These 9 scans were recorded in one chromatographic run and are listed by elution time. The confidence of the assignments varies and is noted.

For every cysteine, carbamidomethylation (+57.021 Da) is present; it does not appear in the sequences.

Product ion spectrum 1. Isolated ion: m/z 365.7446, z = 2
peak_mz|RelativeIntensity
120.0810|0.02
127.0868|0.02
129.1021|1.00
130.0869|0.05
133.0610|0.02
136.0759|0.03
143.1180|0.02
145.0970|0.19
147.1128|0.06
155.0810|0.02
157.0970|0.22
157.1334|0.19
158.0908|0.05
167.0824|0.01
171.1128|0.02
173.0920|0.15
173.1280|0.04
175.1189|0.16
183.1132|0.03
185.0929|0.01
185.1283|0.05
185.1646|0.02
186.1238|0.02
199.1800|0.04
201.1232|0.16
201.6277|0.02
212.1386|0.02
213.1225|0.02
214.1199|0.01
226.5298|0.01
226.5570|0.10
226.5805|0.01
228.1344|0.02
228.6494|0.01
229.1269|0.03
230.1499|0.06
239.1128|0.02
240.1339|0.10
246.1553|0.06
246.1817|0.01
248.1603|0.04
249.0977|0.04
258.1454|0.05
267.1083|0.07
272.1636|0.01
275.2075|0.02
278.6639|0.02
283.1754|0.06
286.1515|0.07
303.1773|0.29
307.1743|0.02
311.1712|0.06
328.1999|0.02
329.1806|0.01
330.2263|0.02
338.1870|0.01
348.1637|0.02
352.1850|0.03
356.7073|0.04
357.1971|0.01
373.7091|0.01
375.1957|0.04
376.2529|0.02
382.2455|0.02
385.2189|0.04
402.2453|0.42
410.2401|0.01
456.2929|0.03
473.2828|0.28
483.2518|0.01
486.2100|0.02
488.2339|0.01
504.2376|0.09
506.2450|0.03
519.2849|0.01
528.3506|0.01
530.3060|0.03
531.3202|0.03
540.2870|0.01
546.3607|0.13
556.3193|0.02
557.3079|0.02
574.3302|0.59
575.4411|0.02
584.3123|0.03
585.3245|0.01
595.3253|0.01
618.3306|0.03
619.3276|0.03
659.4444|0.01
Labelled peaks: 129.1021 [y1-H2O], 130.0869 [y1-NH3], 147.1128 [y1], 157.1334 [a2], 185.1283 [b2], 275.2075 [y2], 330.2263 [y6^2], 376.2529 [y3], 528.3506 [y5-H2O], 546.3607 [y5], 659.4444 [y6]
Top hit: ALGLTKK
Assignment confidence: 0.65
Runners-up: other (confidence 0.35)

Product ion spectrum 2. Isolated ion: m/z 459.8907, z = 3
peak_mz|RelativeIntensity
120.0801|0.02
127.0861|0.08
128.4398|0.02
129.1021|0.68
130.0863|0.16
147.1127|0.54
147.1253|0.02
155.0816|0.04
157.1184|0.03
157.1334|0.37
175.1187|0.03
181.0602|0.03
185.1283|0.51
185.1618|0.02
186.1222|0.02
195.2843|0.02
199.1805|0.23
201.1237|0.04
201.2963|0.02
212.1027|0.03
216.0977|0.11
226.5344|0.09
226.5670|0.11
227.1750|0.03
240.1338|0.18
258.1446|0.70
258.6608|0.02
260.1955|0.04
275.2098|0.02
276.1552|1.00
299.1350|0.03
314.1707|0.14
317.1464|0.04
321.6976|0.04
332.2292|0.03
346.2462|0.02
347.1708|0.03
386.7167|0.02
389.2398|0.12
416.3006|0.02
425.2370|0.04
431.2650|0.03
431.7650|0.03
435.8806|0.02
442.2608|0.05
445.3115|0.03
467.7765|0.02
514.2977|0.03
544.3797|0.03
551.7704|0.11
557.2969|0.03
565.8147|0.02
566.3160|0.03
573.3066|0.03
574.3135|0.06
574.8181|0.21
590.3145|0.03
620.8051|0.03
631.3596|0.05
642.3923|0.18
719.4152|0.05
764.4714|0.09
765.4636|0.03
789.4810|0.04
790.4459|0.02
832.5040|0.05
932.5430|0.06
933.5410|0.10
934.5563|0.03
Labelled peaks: nothing assigned
Top hit: unknown

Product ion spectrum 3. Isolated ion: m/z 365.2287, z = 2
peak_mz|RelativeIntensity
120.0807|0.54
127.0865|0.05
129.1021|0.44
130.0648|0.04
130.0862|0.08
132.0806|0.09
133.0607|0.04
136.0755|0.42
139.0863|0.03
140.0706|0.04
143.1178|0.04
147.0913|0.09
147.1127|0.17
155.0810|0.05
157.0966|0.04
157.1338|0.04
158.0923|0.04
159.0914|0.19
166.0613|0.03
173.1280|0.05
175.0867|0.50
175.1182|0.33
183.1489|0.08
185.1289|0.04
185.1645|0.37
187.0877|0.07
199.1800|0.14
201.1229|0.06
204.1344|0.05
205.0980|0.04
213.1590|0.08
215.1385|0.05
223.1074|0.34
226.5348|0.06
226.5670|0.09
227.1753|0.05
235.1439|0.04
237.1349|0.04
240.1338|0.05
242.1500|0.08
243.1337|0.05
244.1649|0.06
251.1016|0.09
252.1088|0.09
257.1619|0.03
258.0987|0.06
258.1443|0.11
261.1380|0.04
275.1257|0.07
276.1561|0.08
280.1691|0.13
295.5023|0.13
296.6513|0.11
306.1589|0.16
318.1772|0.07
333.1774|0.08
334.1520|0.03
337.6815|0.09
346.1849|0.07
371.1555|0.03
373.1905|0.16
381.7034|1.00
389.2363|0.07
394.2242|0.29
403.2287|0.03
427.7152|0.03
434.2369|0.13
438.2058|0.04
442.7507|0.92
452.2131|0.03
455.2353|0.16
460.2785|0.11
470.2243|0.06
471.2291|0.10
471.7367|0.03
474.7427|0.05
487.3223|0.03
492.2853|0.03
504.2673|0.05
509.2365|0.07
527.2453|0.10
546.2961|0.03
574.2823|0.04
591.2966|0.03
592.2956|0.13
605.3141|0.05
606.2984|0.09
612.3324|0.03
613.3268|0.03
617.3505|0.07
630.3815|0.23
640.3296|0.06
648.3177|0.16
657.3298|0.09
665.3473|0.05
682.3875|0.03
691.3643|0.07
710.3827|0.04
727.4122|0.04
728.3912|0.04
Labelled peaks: 129.1021 [a2], 130.0862 [y1-NH3], 139.0863 [b2-H2O], 147.1127 [y1], 157.0966 [b2], 258.1443 [y2-H2O], 276.1561 [y2], 389.2363 [y3], 460.2785 [y4], 630.3815 [y6]
Top hit: VGIALEK
Assignment confidence: 0.85
Runners-up: other (confidence 0.15)

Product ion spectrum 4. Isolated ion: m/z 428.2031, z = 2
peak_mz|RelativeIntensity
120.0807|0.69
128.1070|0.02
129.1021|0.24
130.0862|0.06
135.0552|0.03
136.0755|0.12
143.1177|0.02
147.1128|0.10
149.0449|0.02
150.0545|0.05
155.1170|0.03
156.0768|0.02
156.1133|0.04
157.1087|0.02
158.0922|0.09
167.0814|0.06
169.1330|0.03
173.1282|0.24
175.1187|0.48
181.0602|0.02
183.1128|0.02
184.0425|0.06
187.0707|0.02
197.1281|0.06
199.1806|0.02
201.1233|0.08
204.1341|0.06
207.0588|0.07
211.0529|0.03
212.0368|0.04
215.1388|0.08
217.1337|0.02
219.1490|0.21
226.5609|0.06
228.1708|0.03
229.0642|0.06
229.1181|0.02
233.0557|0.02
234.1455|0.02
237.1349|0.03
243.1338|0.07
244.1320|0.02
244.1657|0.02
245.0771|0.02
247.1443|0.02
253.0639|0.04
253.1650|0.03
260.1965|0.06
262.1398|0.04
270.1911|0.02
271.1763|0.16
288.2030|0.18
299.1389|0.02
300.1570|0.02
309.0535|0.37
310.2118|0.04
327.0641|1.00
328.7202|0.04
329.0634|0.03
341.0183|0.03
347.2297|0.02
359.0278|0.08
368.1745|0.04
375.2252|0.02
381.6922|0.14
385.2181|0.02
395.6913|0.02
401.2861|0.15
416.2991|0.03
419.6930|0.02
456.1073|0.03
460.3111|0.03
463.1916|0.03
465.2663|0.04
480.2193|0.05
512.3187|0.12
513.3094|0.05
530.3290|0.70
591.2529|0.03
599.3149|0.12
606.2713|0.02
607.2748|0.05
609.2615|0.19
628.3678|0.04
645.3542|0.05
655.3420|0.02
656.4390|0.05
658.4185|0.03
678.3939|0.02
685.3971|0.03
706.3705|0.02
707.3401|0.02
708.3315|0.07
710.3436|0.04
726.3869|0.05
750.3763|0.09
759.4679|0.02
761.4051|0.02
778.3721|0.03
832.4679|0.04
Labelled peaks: nothing assigned
Top hit: none found

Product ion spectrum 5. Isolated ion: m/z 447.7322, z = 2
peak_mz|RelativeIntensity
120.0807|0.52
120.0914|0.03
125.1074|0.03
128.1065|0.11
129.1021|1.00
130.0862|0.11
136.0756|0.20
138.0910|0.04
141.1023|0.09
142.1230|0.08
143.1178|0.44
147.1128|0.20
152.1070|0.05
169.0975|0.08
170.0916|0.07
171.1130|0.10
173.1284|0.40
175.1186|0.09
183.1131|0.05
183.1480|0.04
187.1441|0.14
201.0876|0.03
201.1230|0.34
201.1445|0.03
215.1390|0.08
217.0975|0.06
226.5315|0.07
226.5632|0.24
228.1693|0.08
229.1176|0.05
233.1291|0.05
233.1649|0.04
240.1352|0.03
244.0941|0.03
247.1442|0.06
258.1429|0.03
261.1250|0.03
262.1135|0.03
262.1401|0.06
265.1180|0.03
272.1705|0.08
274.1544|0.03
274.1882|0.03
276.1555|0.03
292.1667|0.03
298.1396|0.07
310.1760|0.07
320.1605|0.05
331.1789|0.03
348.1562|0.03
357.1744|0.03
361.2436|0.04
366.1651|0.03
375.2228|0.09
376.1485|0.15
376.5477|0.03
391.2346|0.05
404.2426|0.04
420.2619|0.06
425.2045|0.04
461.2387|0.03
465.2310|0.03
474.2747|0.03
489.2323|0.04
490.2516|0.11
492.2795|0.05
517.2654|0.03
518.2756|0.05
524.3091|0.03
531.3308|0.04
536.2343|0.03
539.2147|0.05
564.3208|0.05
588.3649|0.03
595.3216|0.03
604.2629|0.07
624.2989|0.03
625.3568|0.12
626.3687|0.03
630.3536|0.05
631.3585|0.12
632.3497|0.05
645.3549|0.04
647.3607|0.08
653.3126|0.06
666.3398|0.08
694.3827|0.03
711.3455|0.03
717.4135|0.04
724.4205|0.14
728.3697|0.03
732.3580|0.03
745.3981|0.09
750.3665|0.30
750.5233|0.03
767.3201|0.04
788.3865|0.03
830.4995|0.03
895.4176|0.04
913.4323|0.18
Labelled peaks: 129.1021 [y1-H2O], 130.0862 [y1-NH3], 136.0756 [imm Y], 147.1128 [y1], 201.1230 [a2], 229.1176 [b2], 292.1667 [y2-H2O], 310.1760 [y2], 425.2045 [y3], 536.2343 [y4-NH3], 666.3398 [y5]
Top hit: DLIQDYK
Assignment confidence: 0.35
Runners-up: other (confidence 0.65)

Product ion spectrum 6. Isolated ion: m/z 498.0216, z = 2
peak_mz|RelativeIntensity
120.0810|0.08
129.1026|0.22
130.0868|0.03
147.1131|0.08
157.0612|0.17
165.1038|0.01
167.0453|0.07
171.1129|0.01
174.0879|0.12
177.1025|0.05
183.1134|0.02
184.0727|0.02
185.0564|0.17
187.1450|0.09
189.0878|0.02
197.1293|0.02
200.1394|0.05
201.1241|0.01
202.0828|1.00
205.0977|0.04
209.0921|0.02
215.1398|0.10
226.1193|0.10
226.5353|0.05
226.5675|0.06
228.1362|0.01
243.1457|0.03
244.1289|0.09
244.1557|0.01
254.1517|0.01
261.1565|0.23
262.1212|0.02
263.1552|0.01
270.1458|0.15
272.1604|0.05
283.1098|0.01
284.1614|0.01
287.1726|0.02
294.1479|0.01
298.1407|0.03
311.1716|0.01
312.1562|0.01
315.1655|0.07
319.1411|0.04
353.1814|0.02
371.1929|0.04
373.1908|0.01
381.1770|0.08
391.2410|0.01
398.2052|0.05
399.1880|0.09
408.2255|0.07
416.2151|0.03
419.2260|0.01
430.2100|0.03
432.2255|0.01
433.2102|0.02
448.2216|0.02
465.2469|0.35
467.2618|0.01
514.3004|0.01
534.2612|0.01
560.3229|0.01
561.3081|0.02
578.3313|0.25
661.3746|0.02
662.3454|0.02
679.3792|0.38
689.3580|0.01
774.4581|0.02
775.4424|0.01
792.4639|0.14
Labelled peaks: nothing assigned
Top hit: no reliable match
Part of the spectrum fits: SNITIGFNK, charge 2, m/z 497.27; its peaks: 147.1131 [y1], 202.0828 [b2], 261.1565 [y2], 315.1655 [b3], 408.2255 [y3], 416.2151 [b4], 465.2469 [y4], 578.3313 [y5], 679.3792 [y6], 792.4639 [y7]

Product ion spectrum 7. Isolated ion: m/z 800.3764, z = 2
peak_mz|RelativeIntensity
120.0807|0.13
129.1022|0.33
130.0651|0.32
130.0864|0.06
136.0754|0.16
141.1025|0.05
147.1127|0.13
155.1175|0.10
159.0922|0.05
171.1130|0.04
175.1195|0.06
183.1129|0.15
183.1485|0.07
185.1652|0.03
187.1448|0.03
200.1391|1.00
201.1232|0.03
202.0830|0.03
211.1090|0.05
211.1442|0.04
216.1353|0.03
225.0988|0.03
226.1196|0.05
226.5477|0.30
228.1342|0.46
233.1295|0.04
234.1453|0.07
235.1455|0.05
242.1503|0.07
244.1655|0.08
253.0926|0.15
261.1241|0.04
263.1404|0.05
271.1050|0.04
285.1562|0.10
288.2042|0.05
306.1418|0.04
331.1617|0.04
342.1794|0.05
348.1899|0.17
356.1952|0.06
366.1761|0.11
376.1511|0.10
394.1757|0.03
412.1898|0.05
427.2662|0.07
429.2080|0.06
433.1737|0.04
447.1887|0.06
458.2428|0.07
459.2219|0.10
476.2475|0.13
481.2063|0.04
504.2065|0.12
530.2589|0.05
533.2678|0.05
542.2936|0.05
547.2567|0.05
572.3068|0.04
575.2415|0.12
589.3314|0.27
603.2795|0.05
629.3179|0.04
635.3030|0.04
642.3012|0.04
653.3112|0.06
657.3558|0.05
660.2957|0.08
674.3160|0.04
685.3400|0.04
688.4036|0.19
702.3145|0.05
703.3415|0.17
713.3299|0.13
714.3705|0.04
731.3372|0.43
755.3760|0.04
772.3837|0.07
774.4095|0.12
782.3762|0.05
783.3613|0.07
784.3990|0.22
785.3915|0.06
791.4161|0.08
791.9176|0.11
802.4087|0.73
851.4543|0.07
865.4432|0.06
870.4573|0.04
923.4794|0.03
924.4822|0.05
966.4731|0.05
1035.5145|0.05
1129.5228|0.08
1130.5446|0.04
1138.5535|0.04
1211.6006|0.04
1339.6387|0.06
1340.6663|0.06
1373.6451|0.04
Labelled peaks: nothing assigned
Top hit: no confident match

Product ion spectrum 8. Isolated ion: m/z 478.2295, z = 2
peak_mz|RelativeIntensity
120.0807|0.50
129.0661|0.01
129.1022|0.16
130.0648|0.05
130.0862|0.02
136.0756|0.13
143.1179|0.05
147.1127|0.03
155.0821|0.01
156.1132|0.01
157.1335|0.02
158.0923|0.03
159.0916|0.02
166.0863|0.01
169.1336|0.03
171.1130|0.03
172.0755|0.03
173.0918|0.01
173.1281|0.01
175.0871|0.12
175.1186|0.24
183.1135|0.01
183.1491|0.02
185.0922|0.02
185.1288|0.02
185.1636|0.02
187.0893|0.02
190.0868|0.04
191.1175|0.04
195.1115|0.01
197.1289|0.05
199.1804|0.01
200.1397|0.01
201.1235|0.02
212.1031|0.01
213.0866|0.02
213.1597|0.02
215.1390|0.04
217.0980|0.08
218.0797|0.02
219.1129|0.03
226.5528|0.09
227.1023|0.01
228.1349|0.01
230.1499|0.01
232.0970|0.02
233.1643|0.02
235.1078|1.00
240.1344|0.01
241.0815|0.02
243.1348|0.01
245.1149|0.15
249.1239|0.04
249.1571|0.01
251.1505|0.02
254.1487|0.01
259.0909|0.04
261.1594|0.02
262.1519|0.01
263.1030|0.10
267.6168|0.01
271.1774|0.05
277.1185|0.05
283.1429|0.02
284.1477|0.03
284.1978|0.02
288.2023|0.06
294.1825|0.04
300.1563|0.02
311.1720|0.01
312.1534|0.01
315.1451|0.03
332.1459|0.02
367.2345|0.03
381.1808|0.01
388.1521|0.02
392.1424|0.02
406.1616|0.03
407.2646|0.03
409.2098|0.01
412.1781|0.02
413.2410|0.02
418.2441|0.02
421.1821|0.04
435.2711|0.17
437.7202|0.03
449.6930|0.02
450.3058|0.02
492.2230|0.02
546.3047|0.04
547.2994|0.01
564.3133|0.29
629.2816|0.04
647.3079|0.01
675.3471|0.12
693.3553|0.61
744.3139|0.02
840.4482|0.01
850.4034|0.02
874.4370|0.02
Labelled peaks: 120.0807 [imm F], 158.0923 [y1-NH3], 175.1186 [y1], 233.1643 [internal FL-CO], 235.1078 [a2], 241.0815 [internal EE-H2O], 249.1239 [internal FE-CO], 259.0909 [internal EE], 261.1594 [internal FL], 263.1030 [b2], 271.1774 [y2-NH3], 277.1185 [internal FE], 288.2023 [y2], 388.1521 [internal FEE-H2O], 392.1424 [b3], 406.1616 [internal FEE], 418.2441 [y3-NH3], 435.2711 [y3], 546.3047 [y4-H2O], 564.3133 [y4], 675.3471 [y5-H2O], 693.3553 [y5]
Top hit: DFEEFLR
Assignment confidence: 0.75
Runners-up: other (confidence 0.25)

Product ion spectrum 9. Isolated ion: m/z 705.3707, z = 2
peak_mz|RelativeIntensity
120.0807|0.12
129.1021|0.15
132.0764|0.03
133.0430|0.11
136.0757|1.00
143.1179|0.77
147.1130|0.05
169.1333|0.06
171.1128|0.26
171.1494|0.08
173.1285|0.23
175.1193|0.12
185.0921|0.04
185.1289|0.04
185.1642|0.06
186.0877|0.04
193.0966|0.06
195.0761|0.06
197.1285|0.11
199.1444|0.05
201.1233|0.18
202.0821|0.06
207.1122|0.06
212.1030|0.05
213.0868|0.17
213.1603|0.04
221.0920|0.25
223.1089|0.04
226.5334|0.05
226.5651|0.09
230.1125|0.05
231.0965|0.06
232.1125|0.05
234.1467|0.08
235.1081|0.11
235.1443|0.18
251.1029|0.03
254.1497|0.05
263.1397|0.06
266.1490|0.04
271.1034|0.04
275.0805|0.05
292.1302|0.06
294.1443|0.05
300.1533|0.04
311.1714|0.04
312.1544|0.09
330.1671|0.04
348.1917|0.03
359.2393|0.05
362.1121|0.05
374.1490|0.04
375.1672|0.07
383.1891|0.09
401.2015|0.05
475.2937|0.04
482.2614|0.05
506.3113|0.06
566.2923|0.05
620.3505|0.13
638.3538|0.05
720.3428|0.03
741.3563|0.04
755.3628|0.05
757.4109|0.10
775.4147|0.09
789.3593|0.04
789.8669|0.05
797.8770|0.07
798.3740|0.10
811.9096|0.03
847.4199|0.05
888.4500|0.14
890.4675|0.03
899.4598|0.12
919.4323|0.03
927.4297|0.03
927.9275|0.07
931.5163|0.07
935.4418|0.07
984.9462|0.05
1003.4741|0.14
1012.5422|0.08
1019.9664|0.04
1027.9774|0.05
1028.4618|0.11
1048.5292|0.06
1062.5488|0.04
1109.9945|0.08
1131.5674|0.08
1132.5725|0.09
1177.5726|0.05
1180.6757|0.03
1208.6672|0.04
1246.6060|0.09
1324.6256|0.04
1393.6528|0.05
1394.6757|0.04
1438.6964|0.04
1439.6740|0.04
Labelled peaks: 129.1021 [y1-H2O], 136.0757 [imm Y], 147.1130 [y1], 201.1233 [y2-NH3], 207.1122 [a2], 235.1081 [b2], 348.1917 [b3], 757.4109 [y7-H2O], 775.4147 [y7], 931.5163 [y9], 1062.5488 [y10]
Top hit: YALMGVLSEEVAK
Assignment confidence: 0.55
Runners-up: other (confidence 0.45)
Likely also present: YGATVIANFELCHYLQSK, charge 3, m/z 705.35; its peaks: 221.0920 [b2], 234.1467 [y2], 292.1302 [b3], 638.3538 [y5], 935.4418 [y7], 1048.5292 [y8], 1177.5726 [y9]

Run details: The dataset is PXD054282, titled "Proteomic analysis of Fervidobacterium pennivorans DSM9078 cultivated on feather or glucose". Species sampled: Fervidobacterium pennivorans DSM 9078. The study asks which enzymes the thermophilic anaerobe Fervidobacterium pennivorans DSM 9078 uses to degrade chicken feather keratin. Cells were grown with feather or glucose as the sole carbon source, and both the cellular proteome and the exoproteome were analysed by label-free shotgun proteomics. The sample: strain: DSM 9078; genome: CP003260. Digested with trypsin. Spectrometer: Orbitrap Exploris 480.